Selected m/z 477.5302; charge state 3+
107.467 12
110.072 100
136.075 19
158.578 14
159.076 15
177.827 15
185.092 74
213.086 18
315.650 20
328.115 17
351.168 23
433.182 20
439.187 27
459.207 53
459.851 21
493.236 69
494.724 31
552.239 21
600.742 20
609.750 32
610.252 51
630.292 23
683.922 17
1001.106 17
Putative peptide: DPDDASEAHGSSSR - confident
Mods: none
Formula: C54H83N19O27
Monoisotopic mass: 1429.5706 Da
Error: -1.3 ppm
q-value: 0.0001
Residues whose order the peaks leave open: S6-E7, G10-R14
What each peak is:
107.467 12 unassigned
110.072 100 H immonium
136.075 19 unassigned
158.578 14 unassigned
159.076 15 int. AS
177.827 15 unassigned
185.092 74 a2
213.086 18 b2
315.650 20 y6++
328.115 17 b3
351.168 23 y7++
433.182 20 unassigned
439.187 27 y13+++
459.207 53 y9++
459.851 21 unassigned
493.236 69 y5
494.724 31 y10++
552.239 21 y11++
600.742 20 y12-H2O++
609.750 32 y12++
610.252 51 unassigned
630.292 23 y6
683.922 17 unassigned
1001.106 17 unassigned

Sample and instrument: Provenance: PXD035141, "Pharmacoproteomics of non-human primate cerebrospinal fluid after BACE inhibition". Biological source: Macaca mulatta. Experimental condition: material: cerebrospinal fluid. Digestion enzyme: trypsin. Setup: Q Exactive, HCD.